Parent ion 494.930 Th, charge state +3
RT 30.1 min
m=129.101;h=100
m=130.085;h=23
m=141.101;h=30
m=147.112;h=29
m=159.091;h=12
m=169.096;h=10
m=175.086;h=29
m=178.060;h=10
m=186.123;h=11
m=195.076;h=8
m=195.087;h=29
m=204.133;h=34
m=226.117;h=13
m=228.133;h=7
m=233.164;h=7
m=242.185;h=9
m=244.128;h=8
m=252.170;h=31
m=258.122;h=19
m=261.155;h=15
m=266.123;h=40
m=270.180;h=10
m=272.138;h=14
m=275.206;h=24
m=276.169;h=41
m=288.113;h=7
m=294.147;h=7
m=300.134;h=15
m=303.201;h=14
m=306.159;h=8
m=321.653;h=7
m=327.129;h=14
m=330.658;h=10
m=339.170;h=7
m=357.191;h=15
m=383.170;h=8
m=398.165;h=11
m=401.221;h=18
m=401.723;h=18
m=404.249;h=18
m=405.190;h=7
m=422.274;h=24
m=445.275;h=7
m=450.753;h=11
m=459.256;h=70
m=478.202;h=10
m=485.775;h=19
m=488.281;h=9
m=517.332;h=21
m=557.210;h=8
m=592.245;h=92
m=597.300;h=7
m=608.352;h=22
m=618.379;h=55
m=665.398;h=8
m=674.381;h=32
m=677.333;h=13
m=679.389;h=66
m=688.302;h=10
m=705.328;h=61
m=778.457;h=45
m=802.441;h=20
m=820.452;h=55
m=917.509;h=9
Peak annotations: 147.112 = y1 +K, 275.206 = y2 +K, 422.274 = y3 +F, 608.352 = y4 +W, 679.389 = y5 +A, 778.457 = y6 +V, 195.087 = b2 +GH, 266.123 = b3 +A, 478.202 = b5 +PD, 592.245 = b6 +N, 705.328 = b7 +I, 129.101 = y1-H2O, 130.085 = y1-NH3, 288.113 = b6-NH3++, 688.302 = b7-NH3, 677.333 = a7, 327.129 = internal-PDN, 357.191 = internal-VAW, 398.165 = internal-APDN, 405.190 = internal-AWF, 159.091 = Imm-W
Possible sequences:
1. GHAPDNIVAWFKK (secure)
Molecular formula: C70H103N19O17; Intensity explained: 46%; Protein's organism: Flavobacterium johnsoniae; Order not fixed by the main ion series: G1-H2, P4-D5

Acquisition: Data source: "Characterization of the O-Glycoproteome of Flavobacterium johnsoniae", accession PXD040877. The sample under study is from Flavobacterium johnsoniae UW101. Conditions of this sample: strain: UW101; material: soluble fraction; extract: SDS-PAGE gel bands, trypsin digest. The peptides result from digestion with trypsin. The measurements were made on Orbitrap Fusion Lumos.